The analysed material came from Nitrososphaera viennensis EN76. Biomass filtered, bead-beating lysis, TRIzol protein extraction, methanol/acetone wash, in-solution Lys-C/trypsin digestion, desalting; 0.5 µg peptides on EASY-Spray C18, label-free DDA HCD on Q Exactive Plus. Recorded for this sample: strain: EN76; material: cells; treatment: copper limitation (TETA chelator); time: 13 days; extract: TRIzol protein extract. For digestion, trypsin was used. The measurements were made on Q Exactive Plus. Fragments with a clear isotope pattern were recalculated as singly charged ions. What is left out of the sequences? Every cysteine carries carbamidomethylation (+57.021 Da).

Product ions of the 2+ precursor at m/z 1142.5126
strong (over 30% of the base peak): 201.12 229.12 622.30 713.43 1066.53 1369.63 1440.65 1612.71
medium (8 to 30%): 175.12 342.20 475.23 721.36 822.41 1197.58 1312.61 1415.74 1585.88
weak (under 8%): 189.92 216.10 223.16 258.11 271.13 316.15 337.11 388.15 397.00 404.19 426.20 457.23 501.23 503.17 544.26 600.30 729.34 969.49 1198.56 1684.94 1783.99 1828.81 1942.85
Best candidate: DIIDSQGDAGDMPFTVFANDR
How sure: 0.99
Other candidates: none in contention
Elemental formula: C97H146N26O36S
Monoisotopic mass: 2283.0114 Da
Mass error: -0.3 ppm
Explained intensity: 84%
Cleavages seen: 18 of 20
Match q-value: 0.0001
Protein's organism: Nitrososphaera viennensis
Interpreted peaks: 175.12 -> y1, 201.12 -> a2, 216.10 -> internal-SQ, 229.12 -> b2, 316.15 -> internal-IDS, 342.20 -> b3, 388.15 -> internal-DSQG, 404.19 -> y3, 457.23 -> b4, 475.23 -> y4, 544.26 -> b5, 622.30 -> y5, 721.36 -> y6, 729.34 -> b7, 822.41 -> y7, 969.49 -> y8, 1066.53 -> y9, 1197.58 -> y10, 1312.61 -> y11, 1369.63 -> y12, 1440.65 -> y13, 1612.71 -> y15, 1942.85 -> y18